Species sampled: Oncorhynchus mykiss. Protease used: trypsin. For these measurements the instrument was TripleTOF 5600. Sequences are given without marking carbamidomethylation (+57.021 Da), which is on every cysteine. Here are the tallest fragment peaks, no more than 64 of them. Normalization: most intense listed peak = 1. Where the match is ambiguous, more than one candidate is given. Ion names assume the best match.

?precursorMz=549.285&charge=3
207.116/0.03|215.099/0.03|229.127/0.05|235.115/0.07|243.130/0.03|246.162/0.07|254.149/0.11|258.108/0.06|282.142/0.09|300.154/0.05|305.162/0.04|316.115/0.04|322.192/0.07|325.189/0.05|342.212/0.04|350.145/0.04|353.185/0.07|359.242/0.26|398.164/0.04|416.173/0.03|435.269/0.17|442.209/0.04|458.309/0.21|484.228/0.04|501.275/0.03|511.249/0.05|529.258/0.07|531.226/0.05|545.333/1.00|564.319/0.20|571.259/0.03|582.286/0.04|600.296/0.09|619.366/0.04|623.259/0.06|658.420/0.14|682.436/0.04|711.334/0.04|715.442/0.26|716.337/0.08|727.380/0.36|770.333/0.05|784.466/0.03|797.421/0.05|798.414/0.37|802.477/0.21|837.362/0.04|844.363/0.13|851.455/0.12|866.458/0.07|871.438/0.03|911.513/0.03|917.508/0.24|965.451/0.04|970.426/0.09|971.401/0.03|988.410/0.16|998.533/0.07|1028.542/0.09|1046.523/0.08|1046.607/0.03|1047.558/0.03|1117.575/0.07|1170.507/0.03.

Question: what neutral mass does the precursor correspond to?
The value is 1644.833 Da, the product of (m/z − 1.00728) and 3.

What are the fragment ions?
229.127 (y2-NH3) | 243.130 (internal-EL) | 258.108 (internal-AGE) | 282.142 (internal-GEL-H2O) | 300.154 (internal-GEL) | 316.115 (internal-AED) | 342.212 (y3-NH3) | 359.242 (y3) | 398.164 (b5-H2O) | 416.173 (b5) | 458.309 (y4) | 511.249 (b6-H2O) | 529.258 (b6) | 545.333 (y5) | 582.286 (b7-H2O) | 600.296 (b7) | 658.420 (y6) | 711.334 (b8-H2O) | 715.442 (y7) | 784.466 (y8-H2O) | 802.477 (y8) | 844.363 (b9) | 917.508 (y9) | 970.426 (b11-H2O) | 988.410 (b11) | 1028.542 (y10-H2O) | 1046.523 (y10) | 1117.575 (y11) | 1170.507 (b13-H2O)

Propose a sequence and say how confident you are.
SAAGELAEDSGLSVLAR (99%)

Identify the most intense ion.
What appears at m/z 545.333 is y5, namely the last 5 residues (SVLAR), charge 1+.

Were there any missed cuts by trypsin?
Missed cleavages: none.

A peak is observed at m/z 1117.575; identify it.
For m/z 1117.575, the assignment is y11: the last 11 residues (AEDSGLSVLAR), charge 1+.